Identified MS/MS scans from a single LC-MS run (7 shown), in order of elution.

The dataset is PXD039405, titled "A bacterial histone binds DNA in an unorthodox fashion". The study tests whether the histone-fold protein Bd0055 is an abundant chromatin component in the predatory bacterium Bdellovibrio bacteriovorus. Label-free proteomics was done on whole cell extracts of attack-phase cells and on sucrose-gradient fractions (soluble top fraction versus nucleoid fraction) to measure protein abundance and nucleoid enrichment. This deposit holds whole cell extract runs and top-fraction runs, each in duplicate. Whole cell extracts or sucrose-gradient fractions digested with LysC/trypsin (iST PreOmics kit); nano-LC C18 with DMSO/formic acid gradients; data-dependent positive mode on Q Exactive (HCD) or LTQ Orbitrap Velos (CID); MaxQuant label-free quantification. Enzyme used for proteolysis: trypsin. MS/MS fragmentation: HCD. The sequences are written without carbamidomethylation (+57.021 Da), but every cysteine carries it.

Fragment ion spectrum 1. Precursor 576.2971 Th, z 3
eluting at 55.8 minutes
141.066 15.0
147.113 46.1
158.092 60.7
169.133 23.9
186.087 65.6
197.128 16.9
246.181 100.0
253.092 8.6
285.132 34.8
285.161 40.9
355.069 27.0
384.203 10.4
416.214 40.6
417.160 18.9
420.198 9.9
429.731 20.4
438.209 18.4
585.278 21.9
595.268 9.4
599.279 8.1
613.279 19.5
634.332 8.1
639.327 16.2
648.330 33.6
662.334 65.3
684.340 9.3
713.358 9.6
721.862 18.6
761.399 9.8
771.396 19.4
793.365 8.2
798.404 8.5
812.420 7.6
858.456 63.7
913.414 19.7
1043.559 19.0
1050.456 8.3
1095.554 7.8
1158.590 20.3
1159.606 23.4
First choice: NAVFHDGKPVTAEDVK
ID confidence: firm
Peak annotations:
141.066 15.0 ?
147.113 46.1 y1
158.092 60.7 a2
169.133 23.9 int PV-CO
186.087 65.6 b2
197.128 16.9 int PV
246.181 100.0 y2
253.092 8.6 int HD
285.132 34.8 int FH
285.161 40.9 ?
355.069 27.0 ?
384.203 10.4 int VFH
416.214 40.6 ?
417.160 18.9 int TAED
420.198 9.9 ?
429.731 20.4 y8 2+
438.209 18.4 int HDGK
585.278 21.9 ?
595.268 9.4 ?
599.279 8.1 ?
613.279 19.5 int PVTAED
634.332 8.1 ?
639.327 16.2 y12-H2O 2+
648.330 33.6 y12 2+
662.334 65.3 y6
684.340 9.3 ?
713.358 9.6 y13-NH3 2+
721.862 18.6 y13 2+
761.399 9.8 y7
771.396 19.4 y14 2+
793.365 8.2 ?
798.404 8.5 y15-NH3 2+
812.420 7.6 ?
858.456 63.7 y8
913.414 19.7 ?
1043.559 19.0 y10
1050.456 8.3 ?
1095.554 7.8 ?
1158.590 20.3 y11
1159.606 23.4 ?

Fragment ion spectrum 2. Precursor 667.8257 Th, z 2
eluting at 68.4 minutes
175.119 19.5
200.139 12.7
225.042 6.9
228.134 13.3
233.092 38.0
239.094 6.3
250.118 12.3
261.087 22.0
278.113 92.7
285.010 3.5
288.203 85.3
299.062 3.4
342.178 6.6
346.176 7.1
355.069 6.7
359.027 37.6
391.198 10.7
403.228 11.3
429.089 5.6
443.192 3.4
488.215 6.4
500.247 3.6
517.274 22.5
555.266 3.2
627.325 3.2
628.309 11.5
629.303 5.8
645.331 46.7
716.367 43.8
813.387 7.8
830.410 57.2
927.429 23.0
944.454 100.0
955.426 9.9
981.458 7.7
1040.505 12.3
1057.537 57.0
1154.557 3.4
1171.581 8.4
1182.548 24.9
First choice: YNLNNAQNDLR
ID confidence: firm
Peak annotations:
175.119 19.5 y1
200.139 12.7 int NL-CO
225.042 6.9 ?
228.134 13.3 int NL
233.092 38.0 ?
239.094 6.3 ?
250.118 12.3 a2
261.087 22.0 b2-NH3
278.113 92.7 b2
285.010 3.5 ?
288.203 85.3 y2
299.062 3.4 ?
342.178 6.6 int NLN
346.176 7.1 ?
355.069 6.7 ?
359.027 37.6 ?
391.198 10.7 b3
403.228 11.3 y3
429.089 5.6 ?
443.192 3.4 ?
488.215 6.4 b4-NH3
500.247 3.6 y4-NH3
517.274 22.5 y4
555.266 3.2 ?
627.325 3.2 y5-H2O
628.309 11.5 y5-NH3
629.303 5.8 ?
645.331 46.7 y5
716.367 43.8 y6
813.387 7.8 y7-NH3
830.410 57.2 y7
927.429 23.0 y8-NH3
944.454 100.0 y8
955.426 9.9 ?
981.458 7.7 ?
1040.505 12.3 y9-NH3
1057.537 57.0 y9
1154.557 3.4 y10-NH3
1171.581 8.4 y10
1182.548 24.9 ?

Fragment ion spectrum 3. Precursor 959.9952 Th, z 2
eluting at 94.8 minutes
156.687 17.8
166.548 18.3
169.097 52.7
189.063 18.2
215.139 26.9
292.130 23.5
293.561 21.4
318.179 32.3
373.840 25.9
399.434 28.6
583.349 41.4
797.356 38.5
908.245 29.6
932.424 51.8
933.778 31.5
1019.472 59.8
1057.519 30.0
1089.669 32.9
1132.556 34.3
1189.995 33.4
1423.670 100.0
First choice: ITPAIYQISPQSTEENK
ID confidence: good
Peak annotations:
156.687 17.8 ?
166.548 18.3 ?
169.097 52.7 ?
189.063 18.2 ?
215.139 26.9 b2
292.130 23.5 ?
293.561 21.4 ?
318.179 32.3 ?
373.840 25.9 ?
399.434 28.6 ?
583.349 41.4 ?
797.356 38.5 ?
908.245 29.6 ?
932.424 51.8 y8
933.778 31.5 ?
1019.472 59.8 y9
1057.519 30.0 ?
1089.669 32.9 ?
1132.556 34.3 y10
1189.995 33.4 ?
1423.670 100.0 y12

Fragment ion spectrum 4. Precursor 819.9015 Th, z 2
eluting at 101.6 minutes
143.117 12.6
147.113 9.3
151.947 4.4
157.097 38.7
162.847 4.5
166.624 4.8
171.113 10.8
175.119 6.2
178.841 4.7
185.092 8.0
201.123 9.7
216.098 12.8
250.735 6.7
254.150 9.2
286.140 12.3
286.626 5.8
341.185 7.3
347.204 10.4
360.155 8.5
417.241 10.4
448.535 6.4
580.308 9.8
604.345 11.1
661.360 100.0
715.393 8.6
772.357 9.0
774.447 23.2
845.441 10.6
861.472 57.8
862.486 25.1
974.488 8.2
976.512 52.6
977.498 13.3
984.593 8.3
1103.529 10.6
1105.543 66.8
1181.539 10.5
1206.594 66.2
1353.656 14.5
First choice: GVEFTEDSIGSAVATR
ID confidence: firm
Peak annotations:
143.117 12.6 int IG-CO
147.113 9.3 ?
151.947 4.4 ?
157.097 38.7 b2
162.847 4.5 ?
166.624 4.8 ?
171.113 10.8 int IG
175.119 6.2 y1
178.841 4.7 ?
185.092 8.0 ?
201.123 9.7 int SI
216.098 12.8 int GSA
250.735 6.7 ?
254.150 9.2 ?
286.140 12.3 b3
286.626 5.8 ?
341.185 7.3 ?
347.204 10.4 y3
360.155 8.5 ?
417.241 10.4 ?
448.535 6.4 ?
580.308 9.8 ?
604.345 11.1 y6
661.360 100.0 y7
715.393 8.6 ?
772.357 9.0 ?
774.447 23.2 y8
845.441 10.6 ?
861.472 57.8 y9
862.486 25.1 ?
974.488 8.2 ?
976.512 52.6 y10
977.498 13.3 ?
984.593 8.3 ?
1103.529 10.6 ?
1105.543 66.8 y11
1181.539 10.5 ?
1206.594 66.2 y12
1353.656 14.5 y13

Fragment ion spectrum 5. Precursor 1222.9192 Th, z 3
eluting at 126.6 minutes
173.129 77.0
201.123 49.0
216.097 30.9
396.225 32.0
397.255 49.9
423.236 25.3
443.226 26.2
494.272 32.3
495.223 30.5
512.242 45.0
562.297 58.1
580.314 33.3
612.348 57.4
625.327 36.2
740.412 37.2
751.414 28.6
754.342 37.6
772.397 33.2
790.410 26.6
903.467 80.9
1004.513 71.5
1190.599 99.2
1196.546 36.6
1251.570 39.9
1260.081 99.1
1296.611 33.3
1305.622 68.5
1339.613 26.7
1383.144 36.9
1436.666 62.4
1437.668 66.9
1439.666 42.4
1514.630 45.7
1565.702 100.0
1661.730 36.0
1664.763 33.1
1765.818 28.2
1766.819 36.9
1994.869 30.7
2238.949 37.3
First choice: SISQGGLFLSSAPALNENDTVEMDWTYQSQHIK
ID confidence: good
Peak annotations:
173.129 77.0 a2
201.123 49.0 b2
216.097 30.9 int SQ
396.225 32.0 int PALN
397.255 49.9 y3
423.236 25.3 ?
443.226 26.2 y7-H2O 2+
494.272 32.3 ?
495.223 30.5 ?
512.242 45.0 b6-H2O
562.297 58.1 ?
580.314 33.3 ?
612.348 57.4 y5
625.327 36.2 b7-H2O
740.412 37.2 y6
751.414 28.6 ?
754.342 37.6 ?
772.397 33.2 b8-H2O
790.410 26.6 b8
903.467 80.9 y7
1004.513 71.5 y8
1190.599 99.2 y9
1196.546 36.6 ?
1251.570 39.9 y21-NH3 2+
1260.081 99.1 y21 2+
1296.611 33.3 ?
1305.622 68.5 y10
1339.613 26.7 ?
1383.144 36.9 ?
1436.666 62.4 y11
1437.668 66.9 y11 13C
1439.666 42.4 ?
1514.630 45.7 ?
1565.702 100.0 y12
1661.730 36.0 ?
1664.763 33.1 y13
1765.818 28.2 y14
1766.819 36.9 y14 13C
1994.869 30.7 y16
2238.949 37.3 ?

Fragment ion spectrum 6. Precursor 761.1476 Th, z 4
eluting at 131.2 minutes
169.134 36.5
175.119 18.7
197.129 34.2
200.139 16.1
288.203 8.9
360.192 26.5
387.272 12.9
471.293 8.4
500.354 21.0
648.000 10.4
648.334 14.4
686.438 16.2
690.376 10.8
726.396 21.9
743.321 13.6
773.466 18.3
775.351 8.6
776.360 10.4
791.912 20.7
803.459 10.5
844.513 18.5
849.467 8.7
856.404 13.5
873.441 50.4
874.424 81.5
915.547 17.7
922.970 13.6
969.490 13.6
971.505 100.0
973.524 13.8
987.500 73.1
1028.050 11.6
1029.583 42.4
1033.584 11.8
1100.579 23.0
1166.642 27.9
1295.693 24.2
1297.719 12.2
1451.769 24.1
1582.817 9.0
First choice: VKDDSESLLLPVYMGVEHNAASWLVLR
ID confidence: firm
Peak annotations:
169.134 36.5 int PV-CO
175.119 18.7 y1
197.129 34.2 int PV
200.139 16.1 ?
288.203 8.9 y2
360.192 26.5 int PVY
387.272 12.9 y3
471.293 8.4 ?
500.354 21.0 y4
648.000 10.4 y17 3+
648.334 14.4 y11 2+
686.438 16.2 y5
690.376 10.8 ?
726.396 21.9 y13 2+
743.321 13.6 b7-H2O
773.466 18.3 y6
775.351 8.6 ?
776.360 10.4 ?
791.912 20.7 y14 2+
803.459 10.5 ?
844.513 18.5 y7
849.467 8.7 ?
856.404 13.5 b8-H2O
873.441 50.4 y15 2+
874.424 81.5 b8
915.547 17.7 y8
922.970 13.6 y16 2+
969.490 13.6 b9-H2O
971.505 100.0 y17 2+
973.524 13.8 ?
987.500 73.1 b9
1028.050 11.6 y18 2+
1029.583 42.4 y9
1033.584 11.8 ?
1100.579 23.0 b10
1166.642 27.9 y10
1295.693 24.2 y11
1297.719 12.2 ?
1451.769 24.1 y13
1582.817 9.0 y14

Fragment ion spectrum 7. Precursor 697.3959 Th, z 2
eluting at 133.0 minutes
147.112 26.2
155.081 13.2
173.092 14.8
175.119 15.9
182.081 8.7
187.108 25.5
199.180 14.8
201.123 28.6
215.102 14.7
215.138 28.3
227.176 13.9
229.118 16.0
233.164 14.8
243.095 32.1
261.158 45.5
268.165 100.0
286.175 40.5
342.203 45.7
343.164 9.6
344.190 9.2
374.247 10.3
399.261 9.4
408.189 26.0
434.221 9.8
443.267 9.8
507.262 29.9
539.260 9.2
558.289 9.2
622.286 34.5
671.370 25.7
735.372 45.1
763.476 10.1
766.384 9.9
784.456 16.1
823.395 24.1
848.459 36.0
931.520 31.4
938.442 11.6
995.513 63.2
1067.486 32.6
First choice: ATLLFILDVM(+15.99)NK
ID confidence: good
Peak annotations:
147.112 26.2 y1
155.081 13.2 b2-H2O
173.092 14.8 b2
175.119 15.9 ?
182.081 8.7 ?
187.108 25.5 int DV-CO
199.180 14.8 int LL-CO
201.123 28.6 int LD-CO
215.102 14.7 int DV
215.138 28.3 int TL
227.176 13.9 int LL
229.118 16.0 int LD
233.164 14.8 ?
243.095 32.1 ?
261.158 45.5 y2
268.165 100.0 b3-H2O
286.175 40.5 b3
342.203 45.7 int ILD
343.164 9.6 ?
344.190 9.2 y3-CH4SO
374.247 10.3 int LLF
399.261 9.4 b4
408.189 26.0 y3
434.221 9.8 ?
443.267 9.8 ?
507.262 29.9 y4
539.260 9.2 ?
558.289 9.2 y5-CH4SO
622.286 34.5 y5
671.370 25.7 y6-CH4SO
735.372 45.1 y6
763.476 10.1 ?
766.384 9.9 ?
784.456 16.1 y7-CH4SO
823.395 24.1 ?
848.459 36.0 y7
931.520 31.4 y8-CH4SO
938.442 11.6 ?
995.513 63.2 y8
1067.486 32.6 ?